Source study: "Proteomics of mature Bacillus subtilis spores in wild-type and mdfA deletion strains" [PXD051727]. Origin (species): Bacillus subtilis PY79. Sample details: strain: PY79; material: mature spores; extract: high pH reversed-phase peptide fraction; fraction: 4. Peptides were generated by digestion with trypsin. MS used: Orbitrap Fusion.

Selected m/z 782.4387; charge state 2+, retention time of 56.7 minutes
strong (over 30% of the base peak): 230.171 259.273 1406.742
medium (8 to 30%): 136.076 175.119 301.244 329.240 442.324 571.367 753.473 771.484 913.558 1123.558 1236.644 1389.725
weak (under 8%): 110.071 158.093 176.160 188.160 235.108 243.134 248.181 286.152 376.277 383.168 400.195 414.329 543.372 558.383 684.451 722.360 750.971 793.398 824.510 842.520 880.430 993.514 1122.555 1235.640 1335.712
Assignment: [+229.1629]-VIELSAAYANQR
How sure: very strong
Close rivals: none
Chemical formula: C66[13C]4H115N18[15N]O21
Precursor error: +0.6 ppm
Share of listed intensity explained: 52%
Bond coverage: 8 of 11
Protein's organism: Bacillus subtilis
Identified fragments: 175.119 -> y1; 722.360 -> y6; 793.398 -> y7; 880.430 -> y8; 993.514 -> y9; 1122.555 -> y10; 1235.640 -> y11; 329.240 -> b1; 442.324 -> b2; 571.367 -> b3; 684.451 -> b4; 771.484 -> b5; 842.520 -> b6; 913.558 -> b7; 158.093 -> y1-NH3; 286.152 -> y2-NH3; 400.195 -> y3-NH3; 753.473 -> b5-H2O; 824.510 -> b6-H2O; 301.244 -> a1; 414.329 -> a2; 543.372 -> a3; 136.076 -> imm Y; 230.171 -> whole tag